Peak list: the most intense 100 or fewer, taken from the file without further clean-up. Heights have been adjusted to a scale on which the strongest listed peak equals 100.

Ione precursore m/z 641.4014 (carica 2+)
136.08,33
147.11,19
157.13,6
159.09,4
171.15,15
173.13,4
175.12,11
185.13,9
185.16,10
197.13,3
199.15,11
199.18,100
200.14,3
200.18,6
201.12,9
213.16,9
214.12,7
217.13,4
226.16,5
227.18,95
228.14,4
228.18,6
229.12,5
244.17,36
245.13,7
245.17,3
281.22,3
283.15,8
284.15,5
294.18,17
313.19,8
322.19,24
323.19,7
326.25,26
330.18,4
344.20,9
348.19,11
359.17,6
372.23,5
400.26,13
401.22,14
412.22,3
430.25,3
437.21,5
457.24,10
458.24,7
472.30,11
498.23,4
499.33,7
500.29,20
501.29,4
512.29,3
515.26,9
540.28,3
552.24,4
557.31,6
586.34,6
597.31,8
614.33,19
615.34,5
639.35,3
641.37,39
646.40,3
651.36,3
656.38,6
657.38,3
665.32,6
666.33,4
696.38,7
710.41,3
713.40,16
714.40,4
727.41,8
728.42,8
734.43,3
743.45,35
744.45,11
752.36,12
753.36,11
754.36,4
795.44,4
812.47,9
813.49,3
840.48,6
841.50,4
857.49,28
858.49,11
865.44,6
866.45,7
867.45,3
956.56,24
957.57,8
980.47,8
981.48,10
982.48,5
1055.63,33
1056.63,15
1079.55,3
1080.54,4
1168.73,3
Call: IIVVNPFVGVPK
Certainty: confident
Monoisotopic mass: 1280.7856 Da; Mass error: +2.0 ppm; Share of listed intensity explained: 54%; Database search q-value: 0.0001; Source protein: Prostaglandin reductase 1 (101737085, A0A8R1WKI9); Residues: 7-18; Observed mass: 1280.788 Da; Stretches of unproven order: G9-V10
Peaks accounted for:
- y1, 147.11
- int. IV-CO, 185.16
- int. VP, 197.13
- a2, 199.18
- a2 isotope, 200.18
- int. IV, 213.16
- int. VN, 214.12
- int. PF-CO, 217.13
- y2-H2O, 226.16
- b2, 227.18
- b2 isotope, 228.18
- y2, 244.17
- int. PF, 245.13
- y2 isotope, 245.17
- int. VVN, 313.19
- b3, 326.25
- int. PFV, 344.20
- int. NPF, 359.17
- y7++, 372.23
- y4, 400.26
- int. PFVG, 401.22
- int. VNPF, 458.24
- y5, 499.33
- int. PFVGV, 500.29
- int. PFVGV isotope, 501.29
- y6, 646.40
- y7, 743.45
- y7 isotope, 744.45
- y8, 857.49
- y8 isotope, 858.49
- y9, 956.56
- y9 isotope, 957.57
- y10, 1055.63
- y10 isotope, 1056.63

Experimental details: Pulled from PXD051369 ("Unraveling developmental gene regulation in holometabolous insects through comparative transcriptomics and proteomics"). The sample derives from Bombyx mori. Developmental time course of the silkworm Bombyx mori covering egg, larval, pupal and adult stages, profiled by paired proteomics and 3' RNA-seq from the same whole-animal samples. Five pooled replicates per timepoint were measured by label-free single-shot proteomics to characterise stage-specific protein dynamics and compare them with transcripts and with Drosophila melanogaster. Experimental condition: material: whole animal; time: pupa, day 3 post-pupation; stage: pupa. The protease used was trypsin. MS instrument: Orbitrap Exploris 480 | fragmentation: HCD.